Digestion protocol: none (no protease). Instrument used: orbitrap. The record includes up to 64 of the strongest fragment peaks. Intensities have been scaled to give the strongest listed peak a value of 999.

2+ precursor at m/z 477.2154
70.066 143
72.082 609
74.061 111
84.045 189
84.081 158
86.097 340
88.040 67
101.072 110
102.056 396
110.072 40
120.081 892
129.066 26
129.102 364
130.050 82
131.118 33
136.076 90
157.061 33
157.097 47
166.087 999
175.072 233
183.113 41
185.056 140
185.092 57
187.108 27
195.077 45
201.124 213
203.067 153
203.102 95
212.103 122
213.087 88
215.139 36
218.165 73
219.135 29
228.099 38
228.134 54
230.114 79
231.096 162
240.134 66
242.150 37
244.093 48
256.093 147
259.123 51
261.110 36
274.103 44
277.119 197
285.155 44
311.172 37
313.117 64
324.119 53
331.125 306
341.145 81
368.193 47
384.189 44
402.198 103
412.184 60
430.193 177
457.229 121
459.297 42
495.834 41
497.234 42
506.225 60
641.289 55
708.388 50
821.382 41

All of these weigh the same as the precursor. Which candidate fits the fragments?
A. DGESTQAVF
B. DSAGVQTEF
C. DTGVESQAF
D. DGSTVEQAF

Select B (DSAGVQTEF).

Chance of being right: 0.99
What each peak is: y1 (166.087), b2 (203.067), b3 (274.103), b4 (331.125), b5 (430.193), y2-H2O (277.119), y4-H2O (506.225), b2-H2O (185.056), b3-H2O (256.093), b4-H2O (313.117), b5-H2O (412.184), b7-H2O (641.289), a1 (88.040), a2 (175.072), a5 (402.198), AG internal (129.066), GV-CO internal (129.102), GV internal (157.097), TE-CO internal (203.102), QT-H2O internal (212.103), TE-H2O internal (213.087), VQ internal (228.134), QT internal (230.114), TE internal (231.096), GVQ internal (285.155), imm V (72.082), imm T (74.061), imm E-H2O (84.045), imm Q (101.072), imm E (102.056), imm F (120.081)